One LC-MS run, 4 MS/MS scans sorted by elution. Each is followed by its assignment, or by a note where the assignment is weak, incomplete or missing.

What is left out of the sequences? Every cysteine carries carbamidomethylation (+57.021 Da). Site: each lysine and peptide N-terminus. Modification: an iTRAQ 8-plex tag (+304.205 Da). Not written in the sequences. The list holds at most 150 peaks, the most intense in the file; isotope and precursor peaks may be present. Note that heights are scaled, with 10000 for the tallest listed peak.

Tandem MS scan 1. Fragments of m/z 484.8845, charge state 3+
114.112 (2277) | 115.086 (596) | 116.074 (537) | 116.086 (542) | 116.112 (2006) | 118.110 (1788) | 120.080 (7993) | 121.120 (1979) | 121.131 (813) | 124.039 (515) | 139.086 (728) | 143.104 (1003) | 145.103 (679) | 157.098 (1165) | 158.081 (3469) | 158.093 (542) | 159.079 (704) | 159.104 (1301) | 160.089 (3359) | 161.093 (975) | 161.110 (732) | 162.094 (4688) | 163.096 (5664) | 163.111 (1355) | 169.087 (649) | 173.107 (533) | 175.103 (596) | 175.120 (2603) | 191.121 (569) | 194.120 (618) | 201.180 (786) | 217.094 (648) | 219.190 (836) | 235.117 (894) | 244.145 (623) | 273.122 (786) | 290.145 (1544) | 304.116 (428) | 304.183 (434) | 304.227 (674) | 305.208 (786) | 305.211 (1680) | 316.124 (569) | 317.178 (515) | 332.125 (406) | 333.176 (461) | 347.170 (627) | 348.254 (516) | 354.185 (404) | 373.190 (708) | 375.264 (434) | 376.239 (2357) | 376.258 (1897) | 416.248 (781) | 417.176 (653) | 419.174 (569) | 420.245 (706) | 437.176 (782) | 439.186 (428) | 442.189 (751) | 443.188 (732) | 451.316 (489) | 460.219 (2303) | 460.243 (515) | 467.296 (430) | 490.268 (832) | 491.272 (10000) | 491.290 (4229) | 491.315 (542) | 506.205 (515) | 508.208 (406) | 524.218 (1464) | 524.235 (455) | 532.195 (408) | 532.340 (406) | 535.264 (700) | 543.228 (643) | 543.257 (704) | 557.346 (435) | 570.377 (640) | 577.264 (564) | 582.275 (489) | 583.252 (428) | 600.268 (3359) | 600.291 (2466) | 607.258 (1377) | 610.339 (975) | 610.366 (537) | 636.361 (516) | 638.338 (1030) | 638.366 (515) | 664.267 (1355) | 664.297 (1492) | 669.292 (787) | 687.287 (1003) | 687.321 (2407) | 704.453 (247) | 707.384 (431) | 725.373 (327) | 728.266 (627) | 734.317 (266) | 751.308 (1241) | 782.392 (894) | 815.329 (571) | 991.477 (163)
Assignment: ADFSGM[+15.9949]SM[+15.9949]DR (firm)
Elemental formula: C51[13C]7H93N16[15N]O22S2
Bonds covered: 8 of 9
Neutral mass: 1451.632 Da
Marked peaks:
175.120 → y1
290.145 → y2
437.176 → y3
524.218 → y4
728.266 → y6
491.272 → b2
638.338 → b3
725.373 → b4
782.392 → b5
158.093 → y1-17
273.122 → y2-17
419.174 → y3-18
506.205 → y4-18
664.267 → y6-64
348.254 → a1
610.339 → a3
305.211 → whole tag
114.112 → reporter ion
116.112 → reporter ion
118.110 → reporter ion
121.120 → reporter ion

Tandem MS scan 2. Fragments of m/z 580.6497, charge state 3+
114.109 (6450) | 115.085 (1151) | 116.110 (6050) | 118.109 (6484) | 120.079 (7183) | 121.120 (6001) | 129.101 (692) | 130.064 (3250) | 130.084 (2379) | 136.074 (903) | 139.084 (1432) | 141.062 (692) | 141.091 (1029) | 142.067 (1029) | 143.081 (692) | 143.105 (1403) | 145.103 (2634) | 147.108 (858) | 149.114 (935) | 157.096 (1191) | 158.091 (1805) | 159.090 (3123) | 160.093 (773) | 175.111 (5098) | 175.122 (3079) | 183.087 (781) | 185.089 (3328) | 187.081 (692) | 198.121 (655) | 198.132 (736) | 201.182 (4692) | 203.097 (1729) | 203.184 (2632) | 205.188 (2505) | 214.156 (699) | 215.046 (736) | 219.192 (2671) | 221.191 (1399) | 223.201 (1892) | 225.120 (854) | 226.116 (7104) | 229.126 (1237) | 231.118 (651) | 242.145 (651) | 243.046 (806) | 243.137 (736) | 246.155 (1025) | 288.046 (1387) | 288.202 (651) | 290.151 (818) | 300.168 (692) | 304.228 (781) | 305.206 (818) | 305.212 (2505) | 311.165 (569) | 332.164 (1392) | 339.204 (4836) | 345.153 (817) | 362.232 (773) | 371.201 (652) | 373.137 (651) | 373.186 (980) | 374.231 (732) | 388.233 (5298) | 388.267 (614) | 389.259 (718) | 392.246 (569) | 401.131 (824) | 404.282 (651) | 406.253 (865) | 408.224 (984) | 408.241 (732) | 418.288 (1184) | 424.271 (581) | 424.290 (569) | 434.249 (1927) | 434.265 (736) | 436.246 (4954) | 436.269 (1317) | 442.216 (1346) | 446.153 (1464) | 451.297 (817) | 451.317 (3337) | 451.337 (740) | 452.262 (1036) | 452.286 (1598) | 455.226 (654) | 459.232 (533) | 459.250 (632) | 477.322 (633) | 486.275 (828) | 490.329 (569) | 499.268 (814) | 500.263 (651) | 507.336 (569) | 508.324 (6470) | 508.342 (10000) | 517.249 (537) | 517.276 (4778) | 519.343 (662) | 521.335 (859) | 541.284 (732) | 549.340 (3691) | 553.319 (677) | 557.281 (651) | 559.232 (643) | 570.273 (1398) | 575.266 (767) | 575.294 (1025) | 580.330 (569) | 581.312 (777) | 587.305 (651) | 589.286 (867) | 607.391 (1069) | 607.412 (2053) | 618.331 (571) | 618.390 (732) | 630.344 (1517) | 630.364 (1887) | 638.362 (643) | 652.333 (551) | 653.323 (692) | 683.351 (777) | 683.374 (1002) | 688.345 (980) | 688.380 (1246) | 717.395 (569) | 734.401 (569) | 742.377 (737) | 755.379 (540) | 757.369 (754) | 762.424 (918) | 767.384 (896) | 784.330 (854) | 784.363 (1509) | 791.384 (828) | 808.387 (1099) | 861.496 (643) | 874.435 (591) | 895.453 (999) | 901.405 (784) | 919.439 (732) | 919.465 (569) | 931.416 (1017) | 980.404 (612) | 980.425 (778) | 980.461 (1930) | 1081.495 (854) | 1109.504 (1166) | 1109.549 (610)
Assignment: no peptide assigned
Neutral mass: 1738.927 Da

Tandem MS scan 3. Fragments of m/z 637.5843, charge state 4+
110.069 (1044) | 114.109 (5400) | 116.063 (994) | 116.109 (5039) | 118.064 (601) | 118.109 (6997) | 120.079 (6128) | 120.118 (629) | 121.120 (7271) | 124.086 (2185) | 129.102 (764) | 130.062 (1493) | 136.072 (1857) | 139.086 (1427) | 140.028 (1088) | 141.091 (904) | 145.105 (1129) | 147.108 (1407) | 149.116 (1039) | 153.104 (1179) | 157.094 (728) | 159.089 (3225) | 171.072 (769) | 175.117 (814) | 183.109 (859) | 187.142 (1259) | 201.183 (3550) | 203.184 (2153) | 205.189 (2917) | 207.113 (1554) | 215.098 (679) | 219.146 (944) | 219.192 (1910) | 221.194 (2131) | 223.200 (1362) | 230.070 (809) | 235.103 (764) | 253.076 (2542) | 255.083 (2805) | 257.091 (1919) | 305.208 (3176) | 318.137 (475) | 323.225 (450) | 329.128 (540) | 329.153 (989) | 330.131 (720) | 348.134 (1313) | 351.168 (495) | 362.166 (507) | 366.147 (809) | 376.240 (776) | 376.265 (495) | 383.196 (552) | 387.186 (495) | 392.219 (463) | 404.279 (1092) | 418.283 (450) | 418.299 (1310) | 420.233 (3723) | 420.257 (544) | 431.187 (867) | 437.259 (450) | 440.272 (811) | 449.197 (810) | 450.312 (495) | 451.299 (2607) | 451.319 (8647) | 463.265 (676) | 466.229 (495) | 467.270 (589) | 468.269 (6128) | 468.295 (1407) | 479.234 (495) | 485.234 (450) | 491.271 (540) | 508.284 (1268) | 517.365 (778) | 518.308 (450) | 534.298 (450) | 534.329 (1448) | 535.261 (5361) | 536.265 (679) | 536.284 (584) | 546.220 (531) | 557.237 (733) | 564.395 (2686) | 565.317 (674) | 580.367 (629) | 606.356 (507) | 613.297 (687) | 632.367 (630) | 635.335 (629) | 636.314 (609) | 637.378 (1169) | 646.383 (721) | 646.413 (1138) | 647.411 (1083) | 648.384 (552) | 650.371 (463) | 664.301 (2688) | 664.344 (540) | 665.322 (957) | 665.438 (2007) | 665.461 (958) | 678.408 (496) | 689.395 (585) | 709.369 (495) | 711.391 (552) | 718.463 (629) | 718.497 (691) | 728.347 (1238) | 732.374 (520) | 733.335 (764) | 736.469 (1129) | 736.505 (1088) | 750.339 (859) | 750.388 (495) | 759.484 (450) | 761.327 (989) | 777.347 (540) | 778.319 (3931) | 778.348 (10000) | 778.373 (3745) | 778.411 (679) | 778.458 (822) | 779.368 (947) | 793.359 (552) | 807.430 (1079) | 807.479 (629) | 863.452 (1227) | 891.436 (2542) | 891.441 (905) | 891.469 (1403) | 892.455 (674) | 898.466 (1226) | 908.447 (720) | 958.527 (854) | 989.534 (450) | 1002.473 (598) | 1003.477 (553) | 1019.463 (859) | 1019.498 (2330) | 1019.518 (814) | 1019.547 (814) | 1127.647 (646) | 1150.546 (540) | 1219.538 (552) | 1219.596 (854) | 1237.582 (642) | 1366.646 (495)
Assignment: DDENLQMSFVDNVATLK (firm)
Elemental formula: C96[13C]14H179N27[15N]2O37S
Bonds covered: 12 of 16
Neutral mass: 2546.308 Da
Marked peaks:
451.319 → y1
564.395 → y2
665.461 → y3
418.283 → y5^2
420.233 → b1
535.261 → b2
664.301 → b3
778.348 → b4
891.436 → b5
1019.498 → b6
1150.546 → b7
1237.582 → b8
718.463 → y4-18
761.327 → b4-17
1002.473 → b6-17
1219.538 → b8-18
1366.646 → b9-18
348.134 → MSF-18 internal
366.147 → MSF internal
485.234 → ENLQ internal
114.109 → reporter ion
116.109 → reporter ion
118.109 → reporter ion
120.118 → reporter ion
121.120 → reporter ion
536.265 → b2 M+1
1003.477 → b6-17 M+1

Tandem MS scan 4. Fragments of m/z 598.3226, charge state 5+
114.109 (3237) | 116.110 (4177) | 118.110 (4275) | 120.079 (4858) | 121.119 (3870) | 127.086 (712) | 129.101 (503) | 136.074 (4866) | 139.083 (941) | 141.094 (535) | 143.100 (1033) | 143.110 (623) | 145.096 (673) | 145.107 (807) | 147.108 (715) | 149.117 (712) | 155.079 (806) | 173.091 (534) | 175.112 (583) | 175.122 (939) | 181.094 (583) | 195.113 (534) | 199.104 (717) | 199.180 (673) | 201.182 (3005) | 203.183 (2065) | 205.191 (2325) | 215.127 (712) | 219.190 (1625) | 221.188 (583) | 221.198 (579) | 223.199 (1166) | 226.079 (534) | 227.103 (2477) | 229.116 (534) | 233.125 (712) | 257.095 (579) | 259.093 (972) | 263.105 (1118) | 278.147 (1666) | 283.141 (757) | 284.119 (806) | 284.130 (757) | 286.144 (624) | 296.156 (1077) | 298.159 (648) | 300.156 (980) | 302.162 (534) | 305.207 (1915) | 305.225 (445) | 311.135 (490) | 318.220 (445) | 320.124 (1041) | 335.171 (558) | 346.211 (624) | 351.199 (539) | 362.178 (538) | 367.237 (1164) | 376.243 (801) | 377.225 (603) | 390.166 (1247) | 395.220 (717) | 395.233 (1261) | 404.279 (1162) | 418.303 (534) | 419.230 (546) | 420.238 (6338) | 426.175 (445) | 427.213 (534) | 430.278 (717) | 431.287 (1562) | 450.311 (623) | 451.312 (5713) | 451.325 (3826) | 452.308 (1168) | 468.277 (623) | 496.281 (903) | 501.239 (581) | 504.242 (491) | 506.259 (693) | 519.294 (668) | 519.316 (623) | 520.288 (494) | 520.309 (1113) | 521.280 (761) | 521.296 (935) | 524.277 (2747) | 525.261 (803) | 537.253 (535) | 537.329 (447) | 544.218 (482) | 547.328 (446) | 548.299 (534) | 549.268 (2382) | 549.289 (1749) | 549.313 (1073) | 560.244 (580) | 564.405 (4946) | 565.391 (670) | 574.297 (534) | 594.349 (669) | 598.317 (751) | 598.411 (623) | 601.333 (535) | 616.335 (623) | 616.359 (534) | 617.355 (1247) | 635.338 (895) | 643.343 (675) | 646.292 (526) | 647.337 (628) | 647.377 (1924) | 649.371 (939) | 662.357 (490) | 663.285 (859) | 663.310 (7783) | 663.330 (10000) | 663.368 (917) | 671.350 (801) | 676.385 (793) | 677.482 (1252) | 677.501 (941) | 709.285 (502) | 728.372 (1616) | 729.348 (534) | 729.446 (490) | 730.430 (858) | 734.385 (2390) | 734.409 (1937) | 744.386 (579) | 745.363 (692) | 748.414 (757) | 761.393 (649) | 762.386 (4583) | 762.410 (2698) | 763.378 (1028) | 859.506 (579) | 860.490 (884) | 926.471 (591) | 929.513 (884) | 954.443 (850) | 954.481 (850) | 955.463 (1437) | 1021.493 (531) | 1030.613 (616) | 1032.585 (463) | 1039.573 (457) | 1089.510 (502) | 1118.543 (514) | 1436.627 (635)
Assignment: DENVPPTVEFGPEYFDGIIIK (good)
Elemental formula: C125[13C]14H211N29[15N]2O41
Bonds covered: 7 of 20
Neutral mass: 2986.577 Da
Marked peaks:
451.312 → y1
564.405 → y2
677.482 → y3
420.238 → b1
549.289 → b2
663.330 → b3
762.386 → b4
646.292 → b3-17
744.386 → b4-18
745.363 → b4-17
521.280 → a2
635.338 → a3
598.317 → parent^5
320.124 → FDG internal
390.166 → PEY internal
709.285 → PEYFDG internal
136.074 → immonium Y
114.109 → reporter ion
116.110 → reporter ion
118.110 → reporter ion
121.119 → reporter ion

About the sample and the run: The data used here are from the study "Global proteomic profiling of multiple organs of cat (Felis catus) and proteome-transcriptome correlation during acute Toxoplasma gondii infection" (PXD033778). Species: Felis catus. Conditions of this sample: time: 7 days post-infection. The proteins had been digested by trypsin. What were the spectra measured on? TripleTOF 5600.